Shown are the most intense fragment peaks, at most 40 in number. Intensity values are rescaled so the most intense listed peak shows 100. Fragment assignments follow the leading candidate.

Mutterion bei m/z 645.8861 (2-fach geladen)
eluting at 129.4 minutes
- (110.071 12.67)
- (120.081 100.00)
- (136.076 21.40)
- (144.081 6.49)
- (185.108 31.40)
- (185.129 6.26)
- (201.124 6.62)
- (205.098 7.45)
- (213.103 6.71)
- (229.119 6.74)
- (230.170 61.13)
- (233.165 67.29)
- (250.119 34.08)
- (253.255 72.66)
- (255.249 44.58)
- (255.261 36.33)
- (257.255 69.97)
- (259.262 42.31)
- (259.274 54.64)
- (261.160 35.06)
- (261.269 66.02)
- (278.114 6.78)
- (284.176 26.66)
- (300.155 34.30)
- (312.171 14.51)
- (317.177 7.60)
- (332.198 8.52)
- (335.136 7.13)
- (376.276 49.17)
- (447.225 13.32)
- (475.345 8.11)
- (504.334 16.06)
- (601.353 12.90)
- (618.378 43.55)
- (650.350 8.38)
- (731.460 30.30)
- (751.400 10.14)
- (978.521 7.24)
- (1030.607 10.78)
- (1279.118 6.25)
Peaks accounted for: 120.081 (immonium F), 233.165 (a2), 230.170 (whole tag), 376.276 (y1), 618.378 (y3), 261.160 (b2), 300.155 (int(LAD)), 731.460 (y4), 504.334 (y2), 447.225 (b4), 601.353 (y3-NH3), 1030.607 (y7), 332.198 (b3)
Rank 1: FLADLLNQK[TMT6plex] [very high, 99%]
Molecular formula: C57[13C]4H100N13[15N]O16
Precursor mass error: +2.3 ppm
Backbone bonds with an ion: 7 of 8
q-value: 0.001
Protein's organism: Mytilus galloprovincialis
Residues the ladder does not order: F1-L2

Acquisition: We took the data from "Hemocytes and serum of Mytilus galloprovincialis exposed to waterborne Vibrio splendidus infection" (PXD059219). Species of origin: Mytilus galloprovincialis. Experimental condition: run type: fraction series; material: hemocytes; tmt mix: 5 control and 5 Vibrio splendidus infected pools; fraction: high pH fraction 6. Digestion: trypsin. These spectra were measured on LTQ Orbitrap Elite.